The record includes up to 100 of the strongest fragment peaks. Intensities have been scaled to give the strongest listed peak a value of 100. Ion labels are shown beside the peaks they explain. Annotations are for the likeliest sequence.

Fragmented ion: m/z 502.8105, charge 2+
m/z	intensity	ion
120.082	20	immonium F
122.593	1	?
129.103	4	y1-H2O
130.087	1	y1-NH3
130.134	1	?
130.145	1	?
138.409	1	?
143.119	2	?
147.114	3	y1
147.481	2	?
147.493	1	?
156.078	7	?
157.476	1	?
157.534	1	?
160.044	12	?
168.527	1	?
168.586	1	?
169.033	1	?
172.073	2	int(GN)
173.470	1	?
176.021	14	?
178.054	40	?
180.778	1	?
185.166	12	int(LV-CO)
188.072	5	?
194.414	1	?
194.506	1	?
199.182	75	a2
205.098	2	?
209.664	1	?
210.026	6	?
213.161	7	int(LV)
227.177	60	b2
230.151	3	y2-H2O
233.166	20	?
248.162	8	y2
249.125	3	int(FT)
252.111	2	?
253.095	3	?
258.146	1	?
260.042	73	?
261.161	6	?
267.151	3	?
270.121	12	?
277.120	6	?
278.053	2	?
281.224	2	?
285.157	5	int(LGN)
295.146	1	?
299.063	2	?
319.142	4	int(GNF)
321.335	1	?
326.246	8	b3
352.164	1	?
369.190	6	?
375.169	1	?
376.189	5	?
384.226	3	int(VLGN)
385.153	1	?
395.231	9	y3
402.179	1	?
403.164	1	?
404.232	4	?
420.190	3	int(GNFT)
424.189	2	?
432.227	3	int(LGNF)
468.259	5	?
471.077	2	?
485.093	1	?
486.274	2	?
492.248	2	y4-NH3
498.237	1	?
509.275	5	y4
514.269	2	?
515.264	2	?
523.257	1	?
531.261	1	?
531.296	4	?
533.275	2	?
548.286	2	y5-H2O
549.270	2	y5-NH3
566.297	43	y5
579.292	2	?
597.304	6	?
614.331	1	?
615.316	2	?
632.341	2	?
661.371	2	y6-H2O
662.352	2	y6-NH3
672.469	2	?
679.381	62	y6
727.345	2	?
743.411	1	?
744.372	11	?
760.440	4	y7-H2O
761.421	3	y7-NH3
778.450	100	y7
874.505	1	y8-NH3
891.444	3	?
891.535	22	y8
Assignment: ILVLGNFTK
Conf.: secure
PTMs: none
Chemical formula: C48H81N11O12
Intensity explained: 60%
Bond coverage: 8 of 8
Precursor neutral mass: 1003.606 Da
Residues whose order the peaks leave open: none

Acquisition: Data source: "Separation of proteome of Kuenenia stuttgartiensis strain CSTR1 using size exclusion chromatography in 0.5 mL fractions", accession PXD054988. This one is from Candidatus Kuenenia stuttgartensis. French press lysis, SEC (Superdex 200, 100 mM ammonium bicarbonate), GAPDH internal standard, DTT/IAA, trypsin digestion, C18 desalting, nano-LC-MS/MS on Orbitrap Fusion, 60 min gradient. Sample details: run type: fraction series; strain: CSTR1; material: cell extract; extract: size exclusion fraction F3 (0.5 mL); fraction: F3. The enzyme used for digestion was trypsin. Acquired on Orbitrap Fusion with HCD.